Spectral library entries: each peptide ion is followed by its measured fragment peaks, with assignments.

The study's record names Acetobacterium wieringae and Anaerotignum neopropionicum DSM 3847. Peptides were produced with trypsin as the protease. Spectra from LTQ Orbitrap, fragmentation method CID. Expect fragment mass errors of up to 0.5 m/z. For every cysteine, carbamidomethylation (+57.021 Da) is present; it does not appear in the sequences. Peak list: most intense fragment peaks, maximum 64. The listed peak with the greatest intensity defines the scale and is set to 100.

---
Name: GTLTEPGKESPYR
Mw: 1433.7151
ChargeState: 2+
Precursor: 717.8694
peak_list:
  - [283.22, 3]
  - [300.24, 2]
  - [421.27, 2]
  - [435.41, 3, "y3"]
  - [448.16, 3]
  - [456.60, 2]
  - [466.22, 6]
  - [467.34, 10, "y8++"]
  - [484.25, 7, "b5-H2O"]
  - [495.27, 2]
  - [506.25, 3]
  - [522.37, 11, "y4"]
  - [523.11, 11, "y9-H2O++"]
  - [567.53, 12]
  - [568.55, 2]
  - [582.46, 7]
  - [583.49, 3]
  - [602.46, 4]
  - [603.08, 2]
  - [615.67, 6]
  - [621.20, 3]
  - [624.64, 33]
  - [630.20, 3]
  - [633.43, 2, "y5-H2O"]
  - [638.94, 9, "y11++"]
  - [651.39, 7, "y5"]
  - [664.85, 2]
  - [676.71, 3]
  - [677.43, 3]
  - [684.90, 6]
  - [685.71, 4]
  - [686.80, 3]
  - [689.56, 2, "y12++"]
  - [691.22, 5]
  - [694.28, 2]
  - [695.34, 2]
  - [699.80, 26]
  - [700.56, 7]
  - [708.14, 17]
  - [709.09, 33, "precursor-H2O++"]
  - [779.54, 2, "y6"]
  - [836.54, 5, "y7"]
  - [850.38, 8]
  - [851.45, 4]
  - [895.55, 2, "b9-H2O"]
  - [913.36, 4]
  - [915.59, 2, "y8-H2O"]
  - [921.45, 7]
  - [922.44, 2]
  - [927.52, 2]
  - [933.47, 100, "y8"]
  - [934.63, 15, "y8 13C"]
  - [1036.58, 4]
  - [1044.57, 2, "y9-H2O"]
  - [1062.50, 10, "y9"]
  - [1133.47, 30]
  - [1134.54, 18]
  - [1135.56, 3]
  - [1163.65, 9, "y10"]
  - [1247.69, 2]
  - [1269.41, 2]
  - [1270.43, 3]
  - [1286.36, 4]
  - [1287.39, 3]
Conf.: 99%